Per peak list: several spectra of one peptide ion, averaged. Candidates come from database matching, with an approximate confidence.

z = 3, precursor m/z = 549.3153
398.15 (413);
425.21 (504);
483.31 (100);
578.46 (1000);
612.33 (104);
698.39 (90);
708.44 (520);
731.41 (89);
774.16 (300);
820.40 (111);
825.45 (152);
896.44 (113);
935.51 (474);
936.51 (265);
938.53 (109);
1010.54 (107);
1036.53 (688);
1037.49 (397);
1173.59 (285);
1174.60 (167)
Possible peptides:
1. VLFIHTGGLLGLYDK: near certain
Matched intensity: 81%; Cleavages seen: 7 of 14
Peak labels:
425.21	y3
578.46	y11-H2O++
708.44	y6
774.16	y14++
825.45	b8
935.51	y9
936.51	y9 iso1
938.53	b9
1036.53	y10
1037.49	y10 iso1
1173.59	y11
1174.60	y11 iso1

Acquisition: Taxonomy: Zea mays. The fragments were produced by HCD. MS2 resolution: low (0.5 m/z tolerance).